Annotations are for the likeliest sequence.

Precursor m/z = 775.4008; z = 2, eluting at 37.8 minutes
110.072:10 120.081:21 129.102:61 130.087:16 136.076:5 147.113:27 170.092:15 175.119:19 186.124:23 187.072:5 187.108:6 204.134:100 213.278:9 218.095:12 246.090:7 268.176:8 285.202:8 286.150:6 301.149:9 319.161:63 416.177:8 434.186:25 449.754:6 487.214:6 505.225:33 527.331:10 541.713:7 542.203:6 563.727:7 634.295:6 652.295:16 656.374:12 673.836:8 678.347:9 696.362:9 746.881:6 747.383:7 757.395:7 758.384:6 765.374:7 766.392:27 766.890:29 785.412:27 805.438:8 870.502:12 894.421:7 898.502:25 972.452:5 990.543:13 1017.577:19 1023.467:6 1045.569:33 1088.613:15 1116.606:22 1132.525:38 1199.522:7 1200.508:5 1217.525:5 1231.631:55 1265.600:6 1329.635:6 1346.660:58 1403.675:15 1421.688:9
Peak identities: y1 = 147.11, y2 = 204.13, y3 = 319.16, y4 = 434.19, y5 = 505.23, y6 = 652.30, y7 = 765.37, y8 = 894.42, y9 = 1023.47, y11 = 1265.60, y12 = 1421.69, b2 = 285.20, b4 = 527.33, b5 = 656.37, b6 = 785.41, b7 = 898.50, b7^2 = 449.75, b8 = 1045.57, b9 = 1116.61, b10 = 1231.63, b11 = 1346.66, b11^2 = 673.84, b12 = 1403.68, y1-H2O = 129.10, y1-NH3 = 130.09, y2-H2O = 186.12, y2-NH3 = 187.11, y3-H2O = 301.15, y4-H2O = 416.18, y5-H2O = 487.21, b2-NH3 = 268.18, b11-NH3 = 1329.64, a7 = 870.50, a8 = 1017.58, a9 = 1088.61, parent-H2O^2 = 766.39, parent-NH3^2 = 766.89, internal AD = 187.07, imm(F) = 120.08
Ranked matches:
1. KRIEEELFADDGK (high)
Precursor mass error: +5.6 ppm | Intensity explained: 79% | Protein: phosphoenolpyruvate carboxykinase (GTP) (DPMN_174514, A0A9D4E6I1) | Location: 638-650 | Taxon: Dreissena polymorpha | Neutral mass: 1548.787 Da | Residues the ladder does not order: I3-E4

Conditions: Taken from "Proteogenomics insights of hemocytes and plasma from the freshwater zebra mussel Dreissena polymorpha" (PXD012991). This one is from Dreissena polymorpha. Cleavage enzyme: trypsin. Instrument = Q Exactive.